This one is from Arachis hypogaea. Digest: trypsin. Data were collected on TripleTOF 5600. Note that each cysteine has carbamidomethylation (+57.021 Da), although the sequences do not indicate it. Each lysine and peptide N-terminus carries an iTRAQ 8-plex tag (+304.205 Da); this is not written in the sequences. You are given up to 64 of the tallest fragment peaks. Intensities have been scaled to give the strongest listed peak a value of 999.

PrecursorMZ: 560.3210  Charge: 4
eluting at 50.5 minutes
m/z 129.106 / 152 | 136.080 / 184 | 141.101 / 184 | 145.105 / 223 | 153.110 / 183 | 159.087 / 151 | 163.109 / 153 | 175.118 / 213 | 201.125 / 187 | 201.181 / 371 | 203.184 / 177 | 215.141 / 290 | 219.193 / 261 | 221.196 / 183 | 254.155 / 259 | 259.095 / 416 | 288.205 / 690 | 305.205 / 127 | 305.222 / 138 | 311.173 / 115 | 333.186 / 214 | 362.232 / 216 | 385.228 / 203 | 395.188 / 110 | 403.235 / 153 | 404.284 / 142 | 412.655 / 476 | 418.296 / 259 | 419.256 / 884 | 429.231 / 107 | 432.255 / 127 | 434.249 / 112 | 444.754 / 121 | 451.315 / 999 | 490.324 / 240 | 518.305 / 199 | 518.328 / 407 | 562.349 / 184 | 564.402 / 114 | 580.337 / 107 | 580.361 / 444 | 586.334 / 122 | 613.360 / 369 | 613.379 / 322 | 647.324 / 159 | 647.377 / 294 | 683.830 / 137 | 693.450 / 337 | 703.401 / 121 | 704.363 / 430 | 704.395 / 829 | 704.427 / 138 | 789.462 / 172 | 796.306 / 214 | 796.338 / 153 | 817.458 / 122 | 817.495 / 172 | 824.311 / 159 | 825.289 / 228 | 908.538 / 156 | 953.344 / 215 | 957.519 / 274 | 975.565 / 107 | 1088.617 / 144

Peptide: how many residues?
Length: 16 residues.

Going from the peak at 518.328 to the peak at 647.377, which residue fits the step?
A difference of 129.049 is observed; it matches glutamate (E), residue mass 129.043.

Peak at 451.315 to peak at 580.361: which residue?
Measured gap 129.046 versus residue mass 129.043: a match to glutamate (E).

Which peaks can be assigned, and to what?
451.315 (y1) | 419.256 (b2) | 704.395 (b5) | 580.361 (y2) | 518.328 (b3) | 693.450 (y3) | 647.377 (b4) | 957.519 (b8-18) | 490.324 (a3) | 362.232 (b1) | 562.349 (y2-18) | 789.462 (y4-18) | 908.538 (y5) | 1088.617 (b9) | 817.458 (b6)

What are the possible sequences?
- GGVEGIASLLETNLEK (prob. 99%)